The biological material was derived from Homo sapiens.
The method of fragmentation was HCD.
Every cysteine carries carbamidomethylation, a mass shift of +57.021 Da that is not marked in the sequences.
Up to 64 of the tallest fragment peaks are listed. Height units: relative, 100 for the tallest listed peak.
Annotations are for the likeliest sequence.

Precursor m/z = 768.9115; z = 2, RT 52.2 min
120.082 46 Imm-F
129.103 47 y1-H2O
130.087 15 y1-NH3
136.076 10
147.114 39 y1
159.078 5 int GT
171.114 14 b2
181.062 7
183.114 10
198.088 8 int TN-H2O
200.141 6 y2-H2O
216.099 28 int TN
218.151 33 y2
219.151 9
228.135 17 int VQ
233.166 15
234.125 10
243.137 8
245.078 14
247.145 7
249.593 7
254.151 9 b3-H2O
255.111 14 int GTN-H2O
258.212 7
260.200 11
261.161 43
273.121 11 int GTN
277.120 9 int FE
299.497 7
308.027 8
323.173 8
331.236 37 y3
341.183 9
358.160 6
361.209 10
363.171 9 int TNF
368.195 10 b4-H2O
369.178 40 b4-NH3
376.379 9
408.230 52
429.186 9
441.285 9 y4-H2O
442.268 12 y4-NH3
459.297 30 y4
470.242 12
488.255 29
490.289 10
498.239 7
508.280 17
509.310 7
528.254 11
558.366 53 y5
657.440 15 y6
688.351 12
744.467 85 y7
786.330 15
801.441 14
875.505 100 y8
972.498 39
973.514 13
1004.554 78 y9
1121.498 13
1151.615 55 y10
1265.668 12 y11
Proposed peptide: IGTNFEMSVVQLAK (0.99)
PTMs: none
Chemical formula: C68H113N17O21S
Theoretical neutral mass: 1535.8018 Da
Matched intensity: 64%
Bond coverage: 12 of 13
Protein match: dTDP-D-glucose 4,6-dehydratase (TGDS, O95455)
Protein positions: 257-270
Protein's organism: Homo sapiens
Neutral mass: 1535.808 Da